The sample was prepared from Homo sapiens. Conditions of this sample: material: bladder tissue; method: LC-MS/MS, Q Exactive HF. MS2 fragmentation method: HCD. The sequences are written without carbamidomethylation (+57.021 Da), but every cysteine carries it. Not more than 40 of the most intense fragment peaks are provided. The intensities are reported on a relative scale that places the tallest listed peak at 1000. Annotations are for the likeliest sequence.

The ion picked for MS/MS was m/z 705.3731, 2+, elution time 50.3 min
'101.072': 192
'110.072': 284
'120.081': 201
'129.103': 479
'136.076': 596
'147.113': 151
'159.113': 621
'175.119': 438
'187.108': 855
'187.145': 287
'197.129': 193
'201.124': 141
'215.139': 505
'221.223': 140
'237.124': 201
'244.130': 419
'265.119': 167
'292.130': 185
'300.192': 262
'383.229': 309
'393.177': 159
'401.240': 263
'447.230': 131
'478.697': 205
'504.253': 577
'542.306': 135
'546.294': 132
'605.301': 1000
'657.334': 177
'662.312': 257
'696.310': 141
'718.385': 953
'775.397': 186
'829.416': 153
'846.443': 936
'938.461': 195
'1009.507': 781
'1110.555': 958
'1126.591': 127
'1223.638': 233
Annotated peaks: 175.119 -> y1, 447.230 -> y4, 504.253 -> y5, 605.301 -> y6, 718.385 -> y7, 846.443 -> y8, 1009.507 -> y9, 1110.555 -> y10, 1223.638 -> y11, 187.108 -> b2, 300.192 -> b3, 401.240 -> b4, 829.416 -> y8-NH3, 383.229 -> b4-H2O, 546.294 -> b5-H2O, 159.113 -> a2, 187.145 -> IT-CO internal, 197.129 -> IT-H2O internal, 215.139 -> IT internal, 237.124 -> TY-CO internal, 265.119 -> TY internal, 292.130 -> YQ internal, 393.177 -> TYQ internal, 101.072 -> imm Q, 136.076 -> imm Y
Suggested sequence: SVITYQLTGGNTR
Estimated probability: 99%
Calculated mass: 1408.7310 Da; Precursor error: +0.4 ppm; Bond coverage: 9 of 12; Source protein: Cadherin EGF LAG seven-pass G-type receptor 1 (CELSR1, Q9NYQ6); Position in protein: 718-730; Precursor neutral mass: 1408.732 Da; Order not shown by the fragments: S1-V2, G10-T12